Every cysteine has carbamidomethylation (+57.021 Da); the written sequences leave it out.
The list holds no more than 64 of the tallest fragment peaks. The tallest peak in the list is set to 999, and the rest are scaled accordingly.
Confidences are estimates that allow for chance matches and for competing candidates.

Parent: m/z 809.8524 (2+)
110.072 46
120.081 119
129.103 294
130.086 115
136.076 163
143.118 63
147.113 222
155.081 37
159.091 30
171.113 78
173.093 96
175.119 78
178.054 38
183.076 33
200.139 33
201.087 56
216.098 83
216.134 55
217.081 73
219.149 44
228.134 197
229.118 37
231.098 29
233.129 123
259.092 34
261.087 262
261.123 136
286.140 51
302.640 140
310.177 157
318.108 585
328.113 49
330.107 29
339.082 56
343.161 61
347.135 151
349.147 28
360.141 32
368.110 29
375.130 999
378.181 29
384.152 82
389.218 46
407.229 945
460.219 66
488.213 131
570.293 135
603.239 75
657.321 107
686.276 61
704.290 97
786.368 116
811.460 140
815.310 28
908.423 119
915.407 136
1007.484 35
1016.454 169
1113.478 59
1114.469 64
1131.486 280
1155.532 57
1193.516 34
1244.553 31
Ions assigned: 147.11: y1 +K | 310.18: y2 +Y | 407.23: y3 +P | 570.29: y4 +Y | 657.32: y5 +S | 786.37: y6 +E | 915.41: y7 +E | 1016.45: y8 +T | 1131.49: y9 +D | 1244.55: y10 +L | 261.09: b2 +YN[Ammonia-loss] | 318.11: b3 +G | 375.13: b4 +G | 488.21: b5 +L | 603.24: b6 +D | 704.29: b7 +T | 129.10: y1-H2O | 130.09: y1-NH3 | 389.22: y3-H2O | 1113.48: y9-H2O | 1114.47: y9-NH3 | 686.28: b7-H2O | 347.14: a4 | 460.22: a5 | 143.12: internal GL-CO | 171.11: internal GL | 217.08: internal DT | 228.13: internal GGL | 229.12: internal LD | 231.10: internal TE | 233.13: internal YP-CO | 259.09: internal EE | 261.12: internal YP | 286.14: internal GLD | 343.16: internal GGLD | 360.14: internal TEE | 136.08: immonium Y
Best candidate: YN[Ammonia-loss]GGLDTEESYPYK
Posterior probability: 70%
Precursor neutral mass: 1617.690 Da

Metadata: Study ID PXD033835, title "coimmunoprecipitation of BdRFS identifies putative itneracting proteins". The analysed material came from Brachypodium distachyon. Sample conditions: material: leaf; health: healthy; extract: co-immunoprecipitation eluate, in-gel trypsin digest. Protein cleavage by trypsin. Measured on Q Exactive HF (HCD).